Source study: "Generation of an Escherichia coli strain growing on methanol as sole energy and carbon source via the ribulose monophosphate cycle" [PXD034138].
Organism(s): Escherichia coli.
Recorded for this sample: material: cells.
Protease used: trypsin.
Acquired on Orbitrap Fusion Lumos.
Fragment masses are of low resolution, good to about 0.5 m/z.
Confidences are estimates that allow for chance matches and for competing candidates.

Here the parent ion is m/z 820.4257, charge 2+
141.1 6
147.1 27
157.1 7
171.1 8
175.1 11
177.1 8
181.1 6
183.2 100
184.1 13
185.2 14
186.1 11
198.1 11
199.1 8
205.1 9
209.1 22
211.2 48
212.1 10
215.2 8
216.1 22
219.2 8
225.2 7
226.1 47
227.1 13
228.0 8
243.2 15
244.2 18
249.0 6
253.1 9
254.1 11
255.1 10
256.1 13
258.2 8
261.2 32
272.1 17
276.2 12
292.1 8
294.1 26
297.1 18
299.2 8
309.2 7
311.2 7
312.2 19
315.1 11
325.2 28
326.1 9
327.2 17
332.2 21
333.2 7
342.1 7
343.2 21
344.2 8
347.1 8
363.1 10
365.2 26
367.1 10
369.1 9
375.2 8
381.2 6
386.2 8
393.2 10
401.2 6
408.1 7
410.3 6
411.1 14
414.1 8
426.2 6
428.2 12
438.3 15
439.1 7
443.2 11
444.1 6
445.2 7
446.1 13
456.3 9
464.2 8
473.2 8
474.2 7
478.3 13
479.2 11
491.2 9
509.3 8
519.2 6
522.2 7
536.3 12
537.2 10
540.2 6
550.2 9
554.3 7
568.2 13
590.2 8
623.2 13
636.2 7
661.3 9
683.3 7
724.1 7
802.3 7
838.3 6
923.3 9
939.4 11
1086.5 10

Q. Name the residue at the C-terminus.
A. Lysine, written K.

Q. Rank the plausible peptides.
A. PITNKFTNTSGFANK
P(correct): 0.99
Lower-ranked matches: n/a

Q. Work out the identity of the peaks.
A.
147.1  y1
261.2  y2
332.2  y3
479.2  y4
623.2  y6
939.4  y9
211.2  b2
312.2  b3
426.2  b4
554.3  b5
802.3  b7
244.2  y2-NH3
294.1  b3-H2O
683.3  b6-H2O
183.2  a2
536.3  y5 or b5-H2O
1086.5  y10 or b10-H2O

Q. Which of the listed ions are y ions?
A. y1, y2, y3, y4, y6 and y9.

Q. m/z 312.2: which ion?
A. You are looking at b3 at m/z 312.2, which corresponds to the first 3 residues (PIT), charge 1+.